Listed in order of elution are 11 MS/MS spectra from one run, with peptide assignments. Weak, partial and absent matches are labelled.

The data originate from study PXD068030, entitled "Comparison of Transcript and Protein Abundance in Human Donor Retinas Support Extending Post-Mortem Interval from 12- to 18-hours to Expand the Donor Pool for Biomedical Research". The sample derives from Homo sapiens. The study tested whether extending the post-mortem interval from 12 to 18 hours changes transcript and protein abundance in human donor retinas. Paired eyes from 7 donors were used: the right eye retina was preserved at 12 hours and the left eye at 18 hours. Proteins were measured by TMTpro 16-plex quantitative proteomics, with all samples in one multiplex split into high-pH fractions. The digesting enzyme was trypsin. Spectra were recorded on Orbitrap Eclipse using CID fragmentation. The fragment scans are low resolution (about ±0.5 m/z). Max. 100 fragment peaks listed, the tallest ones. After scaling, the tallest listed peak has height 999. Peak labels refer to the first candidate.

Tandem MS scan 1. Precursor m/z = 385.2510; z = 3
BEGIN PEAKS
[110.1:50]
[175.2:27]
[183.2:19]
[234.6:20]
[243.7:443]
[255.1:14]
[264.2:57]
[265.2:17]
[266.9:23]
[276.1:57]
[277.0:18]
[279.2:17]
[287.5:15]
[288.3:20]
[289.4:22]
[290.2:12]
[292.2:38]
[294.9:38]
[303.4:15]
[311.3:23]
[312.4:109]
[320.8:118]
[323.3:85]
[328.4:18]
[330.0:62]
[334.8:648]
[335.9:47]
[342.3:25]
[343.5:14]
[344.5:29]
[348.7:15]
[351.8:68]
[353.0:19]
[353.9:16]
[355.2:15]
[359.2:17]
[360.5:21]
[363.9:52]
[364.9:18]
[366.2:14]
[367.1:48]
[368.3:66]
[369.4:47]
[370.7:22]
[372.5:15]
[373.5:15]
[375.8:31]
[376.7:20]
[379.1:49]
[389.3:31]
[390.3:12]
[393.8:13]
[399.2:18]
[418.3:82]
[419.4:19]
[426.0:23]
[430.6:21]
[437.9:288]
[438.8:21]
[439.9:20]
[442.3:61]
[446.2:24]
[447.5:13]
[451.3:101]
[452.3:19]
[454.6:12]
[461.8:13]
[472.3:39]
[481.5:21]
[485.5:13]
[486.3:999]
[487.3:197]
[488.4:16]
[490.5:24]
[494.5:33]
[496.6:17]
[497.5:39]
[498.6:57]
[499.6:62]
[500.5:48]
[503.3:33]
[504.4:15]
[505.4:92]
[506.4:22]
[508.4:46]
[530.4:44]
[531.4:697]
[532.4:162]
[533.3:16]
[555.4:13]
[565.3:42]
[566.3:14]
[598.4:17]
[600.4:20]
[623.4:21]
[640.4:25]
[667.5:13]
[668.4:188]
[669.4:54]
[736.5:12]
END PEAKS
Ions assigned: 175.2 is y(1)+ | 276.1 is y(2)+ | 389.3 is y(3)+ | 486.3 is y(4)+ | 243.7 is y(4)++ | 623.4 is y(5)+ | 312.4 is y(5)++ | 418.3 is b(1)+ | 531.4 is b(2)+ | 668.4 is b(3)+ | 334.8 is b(3)++ | 503.3 is a(2)+ | 640.4 is a(3)+ | 110.1 is imm H | 419.4 is b(1)+ isotope | 487.3 is y(4)+ isotope | 532.4 is b(2)+ isotope | 669.4 is b(3)+ isotope
Best match: (tmtpro)-ILHPLTR
Chance of being right: 0.98
Other candidates: none close

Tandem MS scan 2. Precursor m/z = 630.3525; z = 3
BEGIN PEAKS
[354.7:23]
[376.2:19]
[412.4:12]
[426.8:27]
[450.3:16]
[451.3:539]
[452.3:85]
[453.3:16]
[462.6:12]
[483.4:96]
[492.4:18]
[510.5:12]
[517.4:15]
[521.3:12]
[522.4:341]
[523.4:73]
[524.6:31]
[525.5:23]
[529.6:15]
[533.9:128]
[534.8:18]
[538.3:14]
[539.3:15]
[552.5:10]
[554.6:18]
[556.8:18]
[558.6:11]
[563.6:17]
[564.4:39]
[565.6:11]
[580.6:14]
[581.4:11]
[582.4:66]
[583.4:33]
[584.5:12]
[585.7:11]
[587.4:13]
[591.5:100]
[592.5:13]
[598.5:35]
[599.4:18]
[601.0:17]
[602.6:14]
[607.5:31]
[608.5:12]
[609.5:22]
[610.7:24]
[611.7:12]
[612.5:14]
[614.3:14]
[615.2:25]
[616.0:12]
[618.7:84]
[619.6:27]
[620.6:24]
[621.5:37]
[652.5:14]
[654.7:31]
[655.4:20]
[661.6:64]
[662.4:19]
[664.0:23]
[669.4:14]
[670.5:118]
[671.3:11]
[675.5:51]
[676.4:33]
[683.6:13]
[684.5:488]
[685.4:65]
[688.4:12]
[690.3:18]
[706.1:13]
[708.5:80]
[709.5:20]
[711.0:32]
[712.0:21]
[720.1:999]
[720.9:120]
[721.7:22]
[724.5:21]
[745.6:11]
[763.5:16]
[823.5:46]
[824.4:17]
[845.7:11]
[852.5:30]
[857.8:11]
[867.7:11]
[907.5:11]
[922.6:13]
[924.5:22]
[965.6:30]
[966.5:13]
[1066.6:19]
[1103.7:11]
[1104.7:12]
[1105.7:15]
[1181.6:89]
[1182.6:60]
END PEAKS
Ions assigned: 451.3 is y(1)+ | 522.4 is y(2)+ | 708.5 is y(3)+ | 354.7 is y(3)++ | 823.5 is y(4)+ | 924.5 is y(5)+ | 724.5 is b(4)+ | 852.5 is b(5)+ | 426.8 is b(5)++ | 965.6 is b(6)+ | 483.4 is b(6)++ | 533.9 is b(7)++ | 1181.6 is b(8)+ | 591.5 is b(8)++ | 684.5 is b(9)++ | 720.1 is b(10)++ | 582.4 is b(8)-H2O++ | 452.3 is y(1)+ isotope | 523.4 is y(2)+ isotope | 709.5 is y(3)+ isotope | 824.4 is y(4)+ isotope | 966.5 is b(6)+ isotope | 1182.6 is b(8)+ isotope
Best match: (tmtpro)-AYGQQLTDWAK(tmtpro)
Chance of being right: 0.99
Other candidates: none close

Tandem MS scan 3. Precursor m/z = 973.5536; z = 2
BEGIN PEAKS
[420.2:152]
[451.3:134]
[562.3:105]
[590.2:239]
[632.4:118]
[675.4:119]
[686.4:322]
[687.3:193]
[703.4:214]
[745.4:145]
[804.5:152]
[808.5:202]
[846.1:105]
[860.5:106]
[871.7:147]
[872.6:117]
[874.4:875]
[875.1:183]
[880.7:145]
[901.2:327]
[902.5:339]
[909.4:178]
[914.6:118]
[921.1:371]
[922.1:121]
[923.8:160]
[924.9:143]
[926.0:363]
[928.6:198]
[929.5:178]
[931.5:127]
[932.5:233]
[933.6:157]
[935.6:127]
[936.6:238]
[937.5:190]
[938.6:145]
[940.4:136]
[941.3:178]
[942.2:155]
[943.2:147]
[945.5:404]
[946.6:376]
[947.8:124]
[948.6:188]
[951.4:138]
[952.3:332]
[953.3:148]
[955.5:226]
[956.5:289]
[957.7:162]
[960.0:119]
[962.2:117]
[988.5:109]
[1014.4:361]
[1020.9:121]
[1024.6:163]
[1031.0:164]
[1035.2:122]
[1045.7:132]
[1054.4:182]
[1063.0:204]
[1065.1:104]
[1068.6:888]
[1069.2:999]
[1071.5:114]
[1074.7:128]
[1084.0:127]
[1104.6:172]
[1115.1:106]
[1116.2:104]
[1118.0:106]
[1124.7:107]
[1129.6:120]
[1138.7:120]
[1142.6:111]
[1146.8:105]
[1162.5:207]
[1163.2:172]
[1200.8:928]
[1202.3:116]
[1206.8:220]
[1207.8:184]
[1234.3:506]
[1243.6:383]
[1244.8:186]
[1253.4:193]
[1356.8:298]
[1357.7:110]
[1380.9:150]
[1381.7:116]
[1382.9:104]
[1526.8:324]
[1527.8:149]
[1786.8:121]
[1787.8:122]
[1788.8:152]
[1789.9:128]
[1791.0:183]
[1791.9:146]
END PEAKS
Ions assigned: 901.2 is y(8)+ | 451.3 is y(8)++ | 1014.4 is y(9)+ | 1142.6 is y(10)+ | 1243.6 is y(11)+ | 1356.8 is y(12)+ | 1526.8 is y(14)+ | 420.2 is b(1)+ | 590.2 is b(3)+ | 703.4 is b(4)+ | 804.5 is b(5)+ | 932.5 is b(6)+ | 1045.7 is b(7)+ | 1146.8 is b(8)+ | 1129.6 is b(8)-NH3+ | 562.3 is a(3)+ | 675.4 is a(4)+ | 933.6 is b(6)+ isotope | 1244.8 is y(11)+ isotope | 1357.7 is y(12)+ isotope | 1527.8 is y(14)+ isotope
Best match: (tmtpro)-DGIITQLTANLQQAR
Chance of being right: 0.99
Other candidates: none close

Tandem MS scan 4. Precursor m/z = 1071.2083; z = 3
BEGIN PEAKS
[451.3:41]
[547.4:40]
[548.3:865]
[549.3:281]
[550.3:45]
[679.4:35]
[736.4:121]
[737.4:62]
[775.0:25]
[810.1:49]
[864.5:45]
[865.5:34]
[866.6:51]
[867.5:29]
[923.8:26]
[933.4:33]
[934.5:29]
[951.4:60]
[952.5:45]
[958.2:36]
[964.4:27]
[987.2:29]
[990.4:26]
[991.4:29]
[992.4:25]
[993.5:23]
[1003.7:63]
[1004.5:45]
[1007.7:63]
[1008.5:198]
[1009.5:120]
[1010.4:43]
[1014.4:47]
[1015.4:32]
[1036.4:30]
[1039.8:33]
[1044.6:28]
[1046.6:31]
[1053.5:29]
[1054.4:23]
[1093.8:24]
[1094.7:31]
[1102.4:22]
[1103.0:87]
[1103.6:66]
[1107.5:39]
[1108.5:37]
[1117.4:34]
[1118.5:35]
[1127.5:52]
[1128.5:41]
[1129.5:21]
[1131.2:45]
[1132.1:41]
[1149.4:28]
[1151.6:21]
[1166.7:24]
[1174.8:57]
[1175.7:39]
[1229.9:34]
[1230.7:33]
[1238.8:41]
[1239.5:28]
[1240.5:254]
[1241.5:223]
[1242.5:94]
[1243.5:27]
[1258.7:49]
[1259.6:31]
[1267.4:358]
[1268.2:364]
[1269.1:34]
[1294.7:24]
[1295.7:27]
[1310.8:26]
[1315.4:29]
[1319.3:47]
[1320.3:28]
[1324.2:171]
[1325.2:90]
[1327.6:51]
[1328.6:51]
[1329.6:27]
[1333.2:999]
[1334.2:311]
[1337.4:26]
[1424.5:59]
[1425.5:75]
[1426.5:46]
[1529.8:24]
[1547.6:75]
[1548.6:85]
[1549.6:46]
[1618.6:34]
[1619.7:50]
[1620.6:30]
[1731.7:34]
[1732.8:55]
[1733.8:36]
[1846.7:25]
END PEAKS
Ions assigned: 451.3 is y(1)+ | 548.3 is y(2)+ | 679.4 is y(3)+ | 736.4 is y(4)+ | 864.5 is y(5)+ | 951.4 is y(6)+ | 1008.5 is y(7)+ | 1107.5 is y(8)+ | 1014.4 is b(6)+ | 1127.5 is b(7)+ | 1240.5 is b(8)+ | 1327.6 is b(9)+ | 1547.6 is b(11)+ | 1618.6 is b(12)+ | 1103.0 is b(17)++ | 1267.4 is b(21)++ | 991.4 is y(7)-NH3+ | 549.3 is y(2)+ isotope | 737.4 is y(4)+ isotope | 952.5 is y(6)+ isotope | 1009.5 is y(7)+ isotope | 1015.4 is b(6)+ isotope | 1128.5 is b(7)+ isotope | 1241.5 is b(8)+ isotope | 1328.6 is b(9)+ isotope | 1548.6 is b(11)+ isotope
Best match: (tmtpro)-SQM(ox)ESMLISGYALNC(cam)VVGSQGMPK(tmtpro)
Chance of being right: 0.50
Other candidates: (tmtpro)-SQMESM(ox)LISGYALNC(cam)VVGSQGMPK(tmtpro), 0.50

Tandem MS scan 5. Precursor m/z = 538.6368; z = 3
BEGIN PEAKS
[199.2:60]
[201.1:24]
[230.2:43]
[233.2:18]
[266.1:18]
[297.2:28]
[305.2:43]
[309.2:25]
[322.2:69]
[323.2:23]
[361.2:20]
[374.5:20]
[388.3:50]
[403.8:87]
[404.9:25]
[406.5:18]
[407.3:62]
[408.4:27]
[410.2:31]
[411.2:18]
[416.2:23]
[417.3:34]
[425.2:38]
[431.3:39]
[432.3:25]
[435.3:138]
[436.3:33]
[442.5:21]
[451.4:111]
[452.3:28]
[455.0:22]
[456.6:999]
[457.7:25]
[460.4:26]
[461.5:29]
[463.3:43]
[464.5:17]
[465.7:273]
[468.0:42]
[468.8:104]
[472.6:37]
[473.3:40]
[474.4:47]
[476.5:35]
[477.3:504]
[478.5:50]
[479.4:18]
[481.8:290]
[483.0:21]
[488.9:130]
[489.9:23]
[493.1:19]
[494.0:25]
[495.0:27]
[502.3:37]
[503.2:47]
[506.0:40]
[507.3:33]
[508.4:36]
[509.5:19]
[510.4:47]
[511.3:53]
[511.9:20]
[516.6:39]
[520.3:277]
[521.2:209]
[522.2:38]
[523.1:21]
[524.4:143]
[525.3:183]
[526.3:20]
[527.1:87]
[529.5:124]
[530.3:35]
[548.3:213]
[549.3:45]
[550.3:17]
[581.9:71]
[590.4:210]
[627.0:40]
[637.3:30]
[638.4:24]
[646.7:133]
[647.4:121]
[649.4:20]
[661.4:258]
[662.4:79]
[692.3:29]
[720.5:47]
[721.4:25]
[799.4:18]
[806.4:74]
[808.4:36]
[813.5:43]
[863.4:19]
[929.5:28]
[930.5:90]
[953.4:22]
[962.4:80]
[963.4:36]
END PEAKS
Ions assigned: 322.2 is y(2)+ | 435.3 is y(3)+ | 548.3 is y(4)+ | 661.4 is y(5)+ | 808.4 is y(6)+ | 692.3 is b(4)+ | 806.4 is b(5)+ | 403.8 is b(5)++ | 953.4 is b(6)+ | 477.3 is b(6)++ | 590.4 is b(8)++ | 646.7 is b(9)++ | 436.3 is y(3)+ isotope | 549.3 is y(4)+ isotope | 662.4 is y(5)+ isotope
Best match: (tmtpro)-SDANNFLILFR
Chance of being right: 0.90
Other candidates: none close

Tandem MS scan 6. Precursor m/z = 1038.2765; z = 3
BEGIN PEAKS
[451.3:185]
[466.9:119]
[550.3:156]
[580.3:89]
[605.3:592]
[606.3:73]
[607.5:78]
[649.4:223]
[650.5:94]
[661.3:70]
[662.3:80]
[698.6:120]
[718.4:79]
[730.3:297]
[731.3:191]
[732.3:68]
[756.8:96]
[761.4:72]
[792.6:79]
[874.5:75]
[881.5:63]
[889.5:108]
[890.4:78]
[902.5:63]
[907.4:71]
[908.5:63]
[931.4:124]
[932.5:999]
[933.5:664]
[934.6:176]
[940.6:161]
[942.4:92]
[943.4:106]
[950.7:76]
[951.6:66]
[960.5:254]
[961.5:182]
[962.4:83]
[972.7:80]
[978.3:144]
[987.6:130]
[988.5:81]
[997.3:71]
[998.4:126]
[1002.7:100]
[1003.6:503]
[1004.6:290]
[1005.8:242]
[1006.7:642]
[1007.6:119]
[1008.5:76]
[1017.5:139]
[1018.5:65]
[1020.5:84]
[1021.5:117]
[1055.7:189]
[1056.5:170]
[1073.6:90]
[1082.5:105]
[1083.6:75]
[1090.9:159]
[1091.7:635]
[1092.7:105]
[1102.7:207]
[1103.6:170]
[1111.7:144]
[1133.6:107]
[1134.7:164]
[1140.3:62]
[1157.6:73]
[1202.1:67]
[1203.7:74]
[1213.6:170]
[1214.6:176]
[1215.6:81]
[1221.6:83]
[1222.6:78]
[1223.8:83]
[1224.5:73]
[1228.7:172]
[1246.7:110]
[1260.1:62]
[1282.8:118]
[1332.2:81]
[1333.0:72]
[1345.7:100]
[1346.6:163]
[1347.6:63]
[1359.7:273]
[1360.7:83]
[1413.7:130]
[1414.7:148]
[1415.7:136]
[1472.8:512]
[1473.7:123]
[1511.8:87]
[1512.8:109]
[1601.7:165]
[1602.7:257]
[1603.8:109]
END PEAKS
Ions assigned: 451.3 is y(1)+ | 550.3 is y(2)+ | 649.4 is y(3)+ | 932.5 is y(6)+ | 466.9 is y(6)++ | 1003.6 is y(7)+ | 1102.7 is y(8)+ | 756.8 is y(12)++ | 950.7 is y(16)++ | 662.3 is b(3)+ | 889.5 is b(5)+ | 960.5 is b(6)+ | 1017.5 is b(7)+ | 1213.6 is b(9)+ | 1413.7 is b(11)+ | 1055.7 is b(18)++ | 1332.2 is b(24)++ | 940.6 is b(16)-H2O++ | 1223.8 is b(22)-H2O++ | 650.5 is y(3)+ isotope | 890.4 is b(5)+ isotope | 933.5 is y(6)+ isotope | 961.5 is b(6)+ isotope | 1004.6 is y(7)+ isotope | 1018.5 is b(7)+ isotope | 1103.6 is y(8)+ isotope
Best match: (tmtpro)-DLENLAGPVSLSTPAQLVAPSVVVK(tmtpro)
Chance of being right: 0.99
Other candidates: none close

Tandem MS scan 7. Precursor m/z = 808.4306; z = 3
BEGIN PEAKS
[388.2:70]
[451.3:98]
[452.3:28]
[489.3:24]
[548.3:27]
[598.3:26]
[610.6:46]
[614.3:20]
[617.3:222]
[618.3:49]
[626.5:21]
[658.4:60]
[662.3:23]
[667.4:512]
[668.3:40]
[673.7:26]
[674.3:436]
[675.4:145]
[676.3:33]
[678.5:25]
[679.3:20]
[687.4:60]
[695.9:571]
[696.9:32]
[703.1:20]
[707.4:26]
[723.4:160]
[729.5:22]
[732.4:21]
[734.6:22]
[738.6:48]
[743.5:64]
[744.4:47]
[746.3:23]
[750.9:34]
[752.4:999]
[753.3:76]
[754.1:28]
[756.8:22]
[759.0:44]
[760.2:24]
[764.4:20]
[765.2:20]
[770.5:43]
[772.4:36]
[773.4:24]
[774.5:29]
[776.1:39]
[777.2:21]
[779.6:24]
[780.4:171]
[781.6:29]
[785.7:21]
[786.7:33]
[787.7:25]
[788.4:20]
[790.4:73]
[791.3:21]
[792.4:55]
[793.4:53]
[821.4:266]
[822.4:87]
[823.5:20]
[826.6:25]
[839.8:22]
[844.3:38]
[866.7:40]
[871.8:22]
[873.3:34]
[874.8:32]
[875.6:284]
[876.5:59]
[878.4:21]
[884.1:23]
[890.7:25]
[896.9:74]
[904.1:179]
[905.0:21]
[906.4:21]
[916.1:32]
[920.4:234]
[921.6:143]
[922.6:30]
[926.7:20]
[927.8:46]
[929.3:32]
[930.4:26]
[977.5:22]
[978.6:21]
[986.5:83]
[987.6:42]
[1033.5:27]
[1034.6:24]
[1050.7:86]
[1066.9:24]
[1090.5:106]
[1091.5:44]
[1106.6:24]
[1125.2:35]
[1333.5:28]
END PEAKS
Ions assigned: 617.3 is y(5)+ | 674.3 is y(6)+ | 821.4 is y(7)+ | 920.4 is y(8)+ | 1033.5 is y(9)+ | 1090.5 is y(10)+ | 548.3 is b(2)+ | 792.4 is b(4)+ | 906.4 is b(5)+ | 977.5 is b(6)+ | 1106.6 is b(7)+ | 667.4 is b(9)++ | 695.9 is b(10)++ | 752.4 is b(11)++ | 875.6 is b(13)++ | 904.1 is b(14)++ | 986.5 is y(18)-H2O++ | 1050.7 is b(17)-H2O++ | 618.3 is y(5)+ isotope | 675.4 is y(6)+ isotope | 822.4 is y(7)+ isotope | 921.6 is y(8)+ isotope | 1091.5 is y(10)+ isotope
Best match: (tmtpro)-ENLMNAENLGIVFGPTLMR
Chance of being right: 0.99
Other candidates: none close

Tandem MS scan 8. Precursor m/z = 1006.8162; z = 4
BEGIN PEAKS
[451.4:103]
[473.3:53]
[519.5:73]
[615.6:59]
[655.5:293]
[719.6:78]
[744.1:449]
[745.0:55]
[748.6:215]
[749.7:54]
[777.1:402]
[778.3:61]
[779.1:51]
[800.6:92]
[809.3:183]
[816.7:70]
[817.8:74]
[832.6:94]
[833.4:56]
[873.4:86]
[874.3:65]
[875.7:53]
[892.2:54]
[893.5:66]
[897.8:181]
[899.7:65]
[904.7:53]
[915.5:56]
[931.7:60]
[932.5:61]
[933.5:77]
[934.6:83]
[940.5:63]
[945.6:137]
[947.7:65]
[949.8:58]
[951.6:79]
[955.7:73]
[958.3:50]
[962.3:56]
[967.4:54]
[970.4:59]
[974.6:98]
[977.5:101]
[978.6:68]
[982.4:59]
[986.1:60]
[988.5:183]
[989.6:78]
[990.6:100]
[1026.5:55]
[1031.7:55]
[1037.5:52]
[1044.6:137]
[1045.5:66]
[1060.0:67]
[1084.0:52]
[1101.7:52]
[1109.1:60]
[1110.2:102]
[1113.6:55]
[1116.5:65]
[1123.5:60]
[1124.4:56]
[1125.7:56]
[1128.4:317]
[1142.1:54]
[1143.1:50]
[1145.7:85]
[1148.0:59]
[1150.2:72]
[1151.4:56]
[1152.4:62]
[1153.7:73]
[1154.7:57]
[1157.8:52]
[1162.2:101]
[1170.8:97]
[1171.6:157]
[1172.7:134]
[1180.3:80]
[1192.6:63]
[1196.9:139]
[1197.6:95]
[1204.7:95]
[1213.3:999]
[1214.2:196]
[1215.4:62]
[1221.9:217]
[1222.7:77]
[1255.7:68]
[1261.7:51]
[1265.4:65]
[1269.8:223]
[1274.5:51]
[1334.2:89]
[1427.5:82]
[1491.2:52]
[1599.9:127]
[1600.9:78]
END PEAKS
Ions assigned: 451.4 is y(1)+ | 1125.7 is y(4)+ | 655.5 is y(6)++ | 748.6 is y(8)++ | 1213.3 is y(16)++ | 809.3 is y(16)+++ | 1269.8 is y(17)++ | 1334.2 is y(18)++ | 719.6 is b(4)+ | 832.6 is b(5)+ | 945.6 is b(6)+ | 1044.6 is b(7)+ | 744.1 is b(11)++ | 1599.9 is b(12)+ | 800.6 is b(12)++ | 777.1 is y(15)+++ or y(9)++ | 1171.6 is b(18)-H2O++ or b(18)-NH3++ | 833.4 is b(5)+ isotope | 1045.5 is b(7)+ isotope | 1600.9 is b(12)+ isotope
Best match: (tmtpro)-AEITLLVQGQELPEFWEALGGEPSEIK(tmtpro)K(tmtpro)
Chance of being right: 0.99
Other candidates: none close

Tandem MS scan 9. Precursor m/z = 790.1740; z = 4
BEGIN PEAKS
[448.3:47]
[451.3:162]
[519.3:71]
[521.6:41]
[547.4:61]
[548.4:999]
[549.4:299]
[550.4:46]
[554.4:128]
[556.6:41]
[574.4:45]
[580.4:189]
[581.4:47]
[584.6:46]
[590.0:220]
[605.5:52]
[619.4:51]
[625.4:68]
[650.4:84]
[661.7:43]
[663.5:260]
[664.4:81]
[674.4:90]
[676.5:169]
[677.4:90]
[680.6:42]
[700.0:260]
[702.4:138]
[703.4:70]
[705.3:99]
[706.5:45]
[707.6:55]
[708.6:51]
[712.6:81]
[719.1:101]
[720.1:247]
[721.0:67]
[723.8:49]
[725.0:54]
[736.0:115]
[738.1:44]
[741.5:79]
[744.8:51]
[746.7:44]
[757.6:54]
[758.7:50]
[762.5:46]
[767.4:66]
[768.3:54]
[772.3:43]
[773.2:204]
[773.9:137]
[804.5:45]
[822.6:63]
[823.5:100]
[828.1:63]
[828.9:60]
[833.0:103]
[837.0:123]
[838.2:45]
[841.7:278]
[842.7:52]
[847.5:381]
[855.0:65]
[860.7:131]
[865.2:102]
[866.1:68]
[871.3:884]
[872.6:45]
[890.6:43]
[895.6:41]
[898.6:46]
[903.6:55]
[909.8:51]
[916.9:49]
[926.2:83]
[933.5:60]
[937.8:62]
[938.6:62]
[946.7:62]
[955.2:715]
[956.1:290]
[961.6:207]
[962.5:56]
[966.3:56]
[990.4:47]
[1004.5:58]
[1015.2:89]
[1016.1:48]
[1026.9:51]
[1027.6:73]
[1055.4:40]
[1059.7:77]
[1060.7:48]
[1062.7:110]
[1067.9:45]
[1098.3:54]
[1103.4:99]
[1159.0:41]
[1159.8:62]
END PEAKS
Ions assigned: 451.3 is y(1)+ | 548.4 is y(2)+ | 619.4 is y(3)+ | 676.5 is y(4)+ | 823.5 is y(5)+ | 860.7 is y(13)++ | 547.4 is b(2)+ | 841.7 is b(13)++ | 955.2 is b(15)++ | 549.4 is y(2)+ isotope | 677.4 is y(4)+ isotope
Best match: (tmtpro)-ELAAEM(ox)AAAFLNENLPESIFGAPK(tmtpro)
Chance of being right: 0.90
Other candidates: none close

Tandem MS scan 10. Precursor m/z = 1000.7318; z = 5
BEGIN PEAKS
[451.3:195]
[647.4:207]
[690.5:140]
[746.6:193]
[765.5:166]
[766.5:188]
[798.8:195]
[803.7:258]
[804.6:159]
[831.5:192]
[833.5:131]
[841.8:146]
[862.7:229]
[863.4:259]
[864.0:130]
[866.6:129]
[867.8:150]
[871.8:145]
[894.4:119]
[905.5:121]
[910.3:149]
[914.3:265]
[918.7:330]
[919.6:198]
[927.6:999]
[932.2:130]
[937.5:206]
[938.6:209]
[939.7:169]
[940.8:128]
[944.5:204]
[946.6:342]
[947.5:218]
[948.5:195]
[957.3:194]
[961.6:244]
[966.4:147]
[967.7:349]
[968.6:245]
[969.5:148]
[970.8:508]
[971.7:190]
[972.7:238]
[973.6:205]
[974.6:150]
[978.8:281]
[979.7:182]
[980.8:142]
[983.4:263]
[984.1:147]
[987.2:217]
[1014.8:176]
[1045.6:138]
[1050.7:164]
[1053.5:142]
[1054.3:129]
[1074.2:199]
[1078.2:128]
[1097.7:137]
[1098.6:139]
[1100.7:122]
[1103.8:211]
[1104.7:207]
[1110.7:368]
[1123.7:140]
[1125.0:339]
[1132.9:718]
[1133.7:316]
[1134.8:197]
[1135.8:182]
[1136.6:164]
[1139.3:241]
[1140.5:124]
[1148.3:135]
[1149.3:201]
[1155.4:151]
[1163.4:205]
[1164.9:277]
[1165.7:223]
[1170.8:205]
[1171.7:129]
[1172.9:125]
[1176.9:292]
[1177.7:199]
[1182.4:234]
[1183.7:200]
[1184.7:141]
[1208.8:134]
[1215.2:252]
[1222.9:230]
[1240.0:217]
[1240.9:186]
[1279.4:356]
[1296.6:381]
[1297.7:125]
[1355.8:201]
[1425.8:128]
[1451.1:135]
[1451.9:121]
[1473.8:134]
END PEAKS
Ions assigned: 831.5 is y(7)+ | 946.6 is y(8)+ | 1132.9 is y(17)++ | 1240.0 is y(19)++ | 1296.6 is y(20)++ | 1451.1 is y(23)++ | 967.7 is y(23)+++ | 765.5 is b(4)+ | 866.6 is b(5)+ | 937.5 is b(6)+ | 1097.7 is b(7)+ | 947.5 is y(8)+ isotope
Best match: (tmtpro)-LALYTAC(cam)GGM(ox)NPQEC(cam)LPVILDVGTENEELLK(tmtpro)DPLYIGLR
Chance of being right: 0.90
Other candidates: none close

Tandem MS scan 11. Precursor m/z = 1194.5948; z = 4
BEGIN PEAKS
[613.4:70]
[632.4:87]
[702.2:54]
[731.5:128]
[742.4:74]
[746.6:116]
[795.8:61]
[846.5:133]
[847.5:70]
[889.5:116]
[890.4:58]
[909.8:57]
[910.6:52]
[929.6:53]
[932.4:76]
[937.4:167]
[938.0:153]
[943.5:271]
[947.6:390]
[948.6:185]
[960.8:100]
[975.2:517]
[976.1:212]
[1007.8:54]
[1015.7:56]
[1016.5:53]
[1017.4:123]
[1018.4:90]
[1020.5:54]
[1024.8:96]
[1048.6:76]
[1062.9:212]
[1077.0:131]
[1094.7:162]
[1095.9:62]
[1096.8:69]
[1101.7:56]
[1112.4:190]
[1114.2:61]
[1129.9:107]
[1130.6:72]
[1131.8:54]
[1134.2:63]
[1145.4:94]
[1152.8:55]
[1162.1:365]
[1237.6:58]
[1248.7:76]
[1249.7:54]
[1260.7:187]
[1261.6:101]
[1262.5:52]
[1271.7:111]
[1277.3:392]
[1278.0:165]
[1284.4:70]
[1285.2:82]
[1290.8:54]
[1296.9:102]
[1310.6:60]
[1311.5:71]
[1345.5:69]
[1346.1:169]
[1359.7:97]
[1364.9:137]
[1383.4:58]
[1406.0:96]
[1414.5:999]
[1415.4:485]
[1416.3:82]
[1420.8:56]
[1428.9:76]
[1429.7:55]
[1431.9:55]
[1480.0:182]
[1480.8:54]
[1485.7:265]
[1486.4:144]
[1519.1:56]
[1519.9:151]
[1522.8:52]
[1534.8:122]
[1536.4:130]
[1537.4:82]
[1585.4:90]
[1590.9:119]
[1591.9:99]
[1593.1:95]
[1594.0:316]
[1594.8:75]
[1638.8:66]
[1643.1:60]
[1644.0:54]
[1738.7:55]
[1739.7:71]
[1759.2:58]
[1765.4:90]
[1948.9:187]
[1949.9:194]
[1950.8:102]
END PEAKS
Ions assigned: 613.4 is y(4)+ | 742.4 is y(5)+ | 889.5 is y(6)+ | 1017.4 is y(7)+ | 1145.4 is y(8)+ | 1260.7 is y(9)+ | 1359.7 is y(10)+ | 1522.8 is y(11)+ | 1738.7 is y(13)+ | 1948.9 is y(15)+ | 975.2 is y(15)++ | 1284.4 is y(17)++ | 1428.9 is y(19)++ | 1536.4 is y(21)++ | 1062.9 is y(22)+++ | 1643.1 is y(23)++ | 1277.3 is y(29)+++ | 632.4 is b(3)+ | 731.5 is b(4)+ | 846.5 is b(5)+ | 947.6 is b(6)+ | 1101.7 is b(8)+ | 1248.7 is b(9)+ | 1420.8 is b(11)+ | 746.6 is b(12)++ | 1590.9 is b(13)+ | 1414.5 is b(20)++ | 929.6 is b(6)-H2O+ | 1024.8 is y(21)+++ or b(17)++ | 847.5 is b(5)+ isotope | 890.4 is y(6)+ isotope | 948.6 is b(6)+ isotope | 1018.4 is y(7)+ isotope | 1249.7 is b(9)+ isotope | 1261.6 is y(9)+ isotope | 1591.9 is b(13)+ isotope | 1739.7 is y(13)+ isotope | 1949.9 is y(15)+ isotope
Best match: (tmtpro)-LTIVDTPGFGDAVNNTEC(cam)WK(tmtpro)PITDYVDQQFEQYFR
Chance of being right: 0.99
Other candidates: none close